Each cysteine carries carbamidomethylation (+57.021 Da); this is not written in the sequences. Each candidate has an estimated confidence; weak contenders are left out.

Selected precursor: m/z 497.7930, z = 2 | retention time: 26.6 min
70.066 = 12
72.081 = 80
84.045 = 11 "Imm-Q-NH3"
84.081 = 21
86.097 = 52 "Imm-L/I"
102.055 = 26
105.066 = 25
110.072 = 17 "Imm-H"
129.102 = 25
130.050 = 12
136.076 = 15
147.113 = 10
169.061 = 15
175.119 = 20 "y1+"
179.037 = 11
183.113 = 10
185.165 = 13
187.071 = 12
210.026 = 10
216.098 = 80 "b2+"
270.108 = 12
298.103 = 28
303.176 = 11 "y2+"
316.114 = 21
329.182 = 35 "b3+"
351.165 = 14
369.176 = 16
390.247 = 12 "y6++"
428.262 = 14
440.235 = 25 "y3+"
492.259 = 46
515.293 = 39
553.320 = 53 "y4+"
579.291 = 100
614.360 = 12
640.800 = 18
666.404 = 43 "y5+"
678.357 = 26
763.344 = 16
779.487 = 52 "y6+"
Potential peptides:
1. SQLIIHQR	85%
2. SQLLLHQR	5%
3. SQLILHQR	5%
PTMs: none
Chemical formula: C43H75N15O12
Precursor error: -0.5 ppm
Explained intensity: 38%
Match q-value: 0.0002
Precursor neutral mass: 993.571 Da

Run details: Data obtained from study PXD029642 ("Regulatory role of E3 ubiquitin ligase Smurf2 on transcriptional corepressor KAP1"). Source species: Homo sapiens. The study asks how the E3 ubiquitin ligase SMURF2 binds, ubiquitinates and regulates the transcriptional corepressor KAP1. FLAG-KAP1 was co-expressed in HEK293T cells with wild-type SMURF2, catalytically inactive SMURF2 (CG) or an empty MYC vector. FLAG-KAP1 complexes were immunoprecipitated and analysed by mass spectrometry to define the KAP1 interactome and its ubiquitination. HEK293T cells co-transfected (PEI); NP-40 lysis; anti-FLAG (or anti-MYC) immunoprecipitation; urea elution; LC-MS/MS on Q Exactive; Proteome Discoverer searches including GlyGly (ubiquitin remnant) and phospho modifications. Sample conditions: strain: HEK293T; material: cells; genotype: FLAG-KAP1 overexpression. For digestion, trypsin was used. Note that the data were acquired on Q Exactive with HCD fragmentation.